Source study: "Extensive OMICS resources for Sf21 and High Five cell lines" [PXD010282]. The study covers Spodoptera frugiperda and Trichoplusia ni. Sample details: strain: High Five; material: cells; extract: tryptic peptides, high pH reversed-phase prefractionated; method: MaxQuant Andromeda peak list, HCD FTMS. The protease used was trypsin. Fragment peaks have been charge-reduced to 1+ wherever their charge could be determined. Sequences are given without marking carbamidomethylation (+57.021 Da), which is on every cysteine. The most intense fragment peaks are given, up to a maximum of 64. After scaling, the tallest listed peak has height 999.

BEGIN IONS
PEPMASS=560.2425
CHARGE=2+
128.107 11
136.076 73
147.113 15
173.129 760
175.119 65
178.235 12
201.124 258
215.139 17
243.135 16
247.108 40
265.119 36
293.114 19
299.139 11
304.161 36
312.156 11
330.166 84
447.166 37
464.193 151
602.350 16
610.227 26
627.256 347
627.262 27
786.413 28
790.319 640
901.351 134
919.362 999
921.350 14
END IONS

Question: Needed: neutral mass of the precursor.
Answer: 1118.470 Da, from (m/z − 1.00728) × 2.

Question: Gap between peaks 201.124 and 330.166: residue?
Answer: Peak-to-peak difference 129.042; matches glutamate (E), residue mass 129.043.

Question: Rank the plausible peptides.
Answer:
* SLEYYCER (prob. 99%)

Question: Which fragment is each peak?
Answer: 136.076 [Y immonium] | 173.129 [a2] | 175.119 [y1] | 201.124 [b2] | 215.139 [internal LE-CO] | 243.135 [internal LE] | 265.119 [internal EY-CO] | 293.114 [internal EY] | 304.161 [y2] | 312.156 [b3-H2O] | 330.166 [b3] | 447.166 [y3-NH3] | 464.193 [y3] | 610.227 [y4-NH3] | 627.256 [y4] | 790.319 [y5] | 901.351 [y6-H2O] | 919.362 [y6]